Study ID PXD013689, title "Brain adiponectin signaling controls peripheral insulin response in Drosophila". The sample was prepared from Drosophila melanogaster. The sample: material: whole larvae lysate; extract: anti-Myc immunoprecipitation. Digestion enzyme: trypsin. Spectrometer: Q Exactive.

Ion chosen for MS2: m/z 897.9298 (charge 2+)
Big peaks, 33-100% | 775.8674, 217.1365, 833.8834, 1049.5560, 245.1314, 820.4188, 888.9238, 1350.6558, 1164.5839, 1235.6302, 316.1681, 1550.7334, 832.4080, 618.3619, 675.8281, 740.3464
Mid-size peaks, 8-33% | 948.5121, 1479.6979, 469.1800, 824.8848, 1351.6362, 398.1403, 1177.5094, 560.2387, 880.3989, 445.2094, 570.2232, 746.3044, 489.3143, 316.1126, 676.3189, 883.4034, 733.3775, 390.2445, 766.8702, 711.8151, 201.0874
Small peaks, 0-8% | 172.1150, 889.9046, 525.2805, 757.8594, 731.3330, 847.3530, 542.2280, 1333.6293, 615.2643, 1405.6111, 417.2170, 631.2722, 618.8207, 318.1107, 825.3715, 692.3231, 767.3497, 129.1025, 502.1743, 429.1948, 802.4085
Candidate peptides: {"MLAEDADTKSDEVSRK": "99%"}
Molecular formula: C72H123N21O30S
Precursor mass error: -0.8 ppm
Explained intensity: 81%
Bonds covered: 14 of 15
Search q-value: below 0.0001
Taxon: Drosophila melanogaster
Peak identities:
mz,ion
129.1025,y1-H2O
201.0874,int. AE
217.1365,a2
245.1314,b2
316.1126,int. AED
316.1681,b3
390.2445,y3
417.2170,a4
429.1948,int. LAED
445.2094,b4
489.3143,y4
525.2805,y9²⁺
542.2280,b5-H2O
560.2387,b5
618.3619,y5
631.2722,b6
675.8281,y12²⁺
731.3330,y13-H2O²⁺
733.3775,y6
740.3464,y13²⁺
746.3044,b7
766.8702,y14-H2O²⁺
767.3497,y14-NH3²⁺
775.8674,y14²⁺
802.4085,y7-H2O
820.4188,y7
824.8848,b15²⁺
832.4080,y15²⁺
847.3530,b8
888.9238,p-H2O²⁺
948.5121,y8
1049.5560,y9
1164.5839,y10
1177.5094,b11
1235.6302,y11
1333.6293,y12-NH3
1350.6558,y12
1405.6111,b13
1479.6979,y13
1550.7334,y14